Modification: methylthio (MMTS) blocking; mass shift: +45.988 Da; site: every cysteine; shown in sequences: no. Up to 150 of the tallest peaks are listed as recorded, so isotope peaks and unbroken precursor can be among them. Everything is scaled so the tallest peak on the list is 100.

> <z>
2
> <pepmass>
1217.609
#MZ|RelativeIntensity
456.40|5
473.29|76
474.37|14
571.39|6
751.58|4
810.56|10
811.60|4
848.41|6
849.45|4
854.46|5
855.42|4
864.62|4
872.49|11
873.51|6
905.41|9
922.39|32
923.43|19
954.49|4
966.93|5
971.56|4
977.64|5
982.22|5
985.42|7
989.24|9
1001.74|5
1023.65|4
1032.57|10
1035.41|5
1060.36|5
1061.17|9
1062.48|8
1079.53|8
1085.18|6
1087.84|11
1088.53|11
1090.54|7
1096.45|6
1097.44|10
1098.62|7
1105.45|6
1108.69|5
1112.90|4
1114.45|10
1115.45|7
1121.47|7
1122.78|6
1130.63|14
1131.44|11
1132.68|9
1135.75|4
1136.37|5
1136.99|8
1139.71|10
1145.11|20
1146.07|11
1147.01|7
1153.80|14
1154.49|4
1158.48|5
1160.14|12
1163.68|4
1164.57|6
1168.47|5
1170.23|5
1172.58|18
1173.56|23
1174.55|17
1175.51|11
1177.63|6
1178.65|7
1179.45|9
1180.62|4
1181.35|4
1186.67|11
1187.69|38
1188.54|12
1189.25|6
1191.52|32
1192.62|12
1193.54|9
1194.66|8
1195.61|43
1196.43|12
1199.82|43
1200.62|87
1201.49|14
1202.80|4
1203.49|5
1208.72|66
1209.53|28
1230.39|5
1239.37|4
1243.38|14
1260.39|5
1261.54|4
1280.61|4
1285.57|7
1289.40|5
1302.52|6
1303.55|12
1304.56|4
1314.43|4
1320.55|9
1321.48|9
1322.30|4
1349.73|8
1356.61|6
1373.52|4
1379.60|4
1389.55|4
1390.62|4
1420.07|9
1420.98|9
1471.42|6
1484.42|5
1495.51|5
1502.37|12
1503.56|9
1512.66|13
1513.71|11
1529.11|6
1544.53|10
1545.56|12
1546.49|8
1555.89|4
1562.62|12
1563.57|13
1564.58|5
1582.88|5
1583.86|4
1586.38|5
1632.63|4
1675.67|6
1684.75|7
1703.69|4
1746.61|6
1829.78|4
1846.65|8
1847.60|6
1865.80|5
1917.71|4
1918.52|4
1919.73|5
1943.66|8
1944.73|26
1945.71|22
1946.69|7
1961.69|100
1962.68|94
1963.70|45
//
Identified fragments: 473.29 = y4+ | 474.37 = y4+ iso1 | 854.46 = b8-H2O+ | 872.49 = b8+ | 873.51 = b8+ iso1 | 922.39 = y8+ | 923.43 = y8+ iso1 | 985.42 = b9+ | 989.24 = y17++ | 1032.57 = y18++ | 1060.36 = y9-H2O+ | 1097.44 = b10-NH3+ | 1098.62 = b10-NH3+ iso1 | 1114.45 = b10+ | 1115.45 = b10+ iso1 | 1130.63 = b20++ | 1153.80 = y20++ | 1173.56 = y10-H2O+ | 1174.55 = y10-H2O+ iso1 | 1191.52 = y10+ | 1192.62 = y10+ iso1 | 1208.72 = precursor-H2O++ | 1243.38 = b11+ | 1302.52 = y11-H2O+ | 1303.55 = y11-NH3+ | 1304.56 = y11-NH3+ iso1 | 1320.55 = y11+ | 1321.48 = y11+ iso1 | 1356.61 = b12+ | 1512.66 = b13+ | 1513.71 = b13+ iso1 | 1545.56 = y13-NH3+ | 1546.49 = y13-NH3+ iso1 | 1562.62 = y13+ | 1563.57 = y13+ iso1 | 1829.78 = b16-NH3+ | 1944.73 = b17-NH3+ | 1945.71 = b17-NH3+ iso1 | 1961.69 = b17+ | 1962.68 = b17+ iso1
Interpretation: KNQSLTAELEEIRGNYDNALR, probability 90%
Intensity explained: 45% | From protein: Myosin tail domain-containing protein (BEMITA_LOCUS10627, A0A9P0ADE7) | Stretches of unproven order: N2-Q3, L5-E8, G14-D17, N18-L20

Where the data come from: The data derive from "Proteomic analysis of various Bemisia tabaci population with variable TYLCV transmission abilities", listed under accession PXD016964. Sample source (organism): Bemisia tabaci. Conditions of this sample: material: whole adult insects; medium: cotton seedlings. The digesting enzyme was trypsin. Data acquired on LTQ Orbitrap Velos. Expect fragment mass errors of up to 0.5 m/z.